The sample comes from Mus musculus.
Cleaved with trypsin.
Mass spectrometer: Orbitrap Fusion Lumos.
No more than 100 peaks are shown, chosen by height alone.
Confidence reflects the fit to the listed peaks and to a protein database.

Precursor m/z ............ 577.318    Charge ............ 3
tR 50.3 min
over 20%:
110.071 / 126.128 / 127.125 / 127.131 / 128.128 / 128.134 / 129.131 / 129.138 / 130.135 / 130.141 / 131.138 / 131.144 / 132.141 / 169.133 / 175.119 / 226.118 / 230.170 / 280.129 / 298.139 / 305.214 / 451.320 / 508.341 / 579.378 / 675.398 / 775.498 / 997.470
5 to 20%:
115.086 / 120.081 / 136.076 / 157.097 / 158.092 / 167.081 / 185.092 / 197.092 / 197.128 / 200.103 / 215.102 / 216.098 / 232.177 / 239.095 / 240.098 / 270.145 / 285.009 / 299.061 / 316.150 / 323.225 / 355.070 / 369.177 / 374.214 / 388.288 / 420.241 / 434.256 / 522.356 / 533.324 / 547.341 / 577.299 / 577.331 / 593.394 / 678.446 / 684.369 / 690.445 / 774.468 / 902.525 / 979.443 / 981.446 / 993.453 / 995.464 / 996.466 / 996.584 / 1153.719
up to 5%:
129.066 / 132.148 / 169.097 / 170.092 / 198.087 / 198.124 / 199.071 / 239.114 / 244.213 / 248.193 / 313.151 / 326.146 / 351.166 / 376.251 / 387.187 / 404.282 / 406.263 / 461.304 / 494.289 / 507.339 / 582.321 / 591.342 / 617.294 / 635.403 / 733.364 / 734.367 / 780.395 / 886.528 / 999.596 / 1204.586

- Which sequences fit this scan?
  (ac)-ATTAQQSPQPVAGK(tmtpro)
Confidence in the match: very strong, 99%
Competing matches: none close

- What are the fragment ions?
  451.320 -> y1, 508.341 -> y2, 579.378 -> y3, 678.446 -> y4, 775.498 -> y5, 215.102 -> b2, 316.150 -> b3, 387.187 -> b4, 886.528 -> y6-NH3, 197.092 -> b2-H2O, 298.139 -> b3-H2O, 369.177 -> b4-H2O, 1204.586 -> b12-H2O, 313.151 -> QSP internal, 305.214 -> whole tag, 126.128 -> reporter, 127.125 -> reporter, 127.131 -> reporter, 128.128 -> reporter, 128.134 -> reporter, 129.131 -> reporter, 129.138 -> reporter, 130.135 -> reporter, 130.141 -> reporter, 131.138 -> reporter, 131.144 -> reporter, 132.141 -> reporter, 132.148 -> reporter

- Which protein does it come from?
  THUMP domain-containing protein 1 (Thumpd1, Q99J36), residues 2 to 15.

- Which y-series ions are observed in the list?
  y1, y2, y3, y4 and y5.

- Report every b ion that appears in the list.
  b2, b3 and b4.

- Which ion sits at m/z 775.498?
  It is y5 at m/z 775.498: the last 5 residues (PVAGK), charge 1+.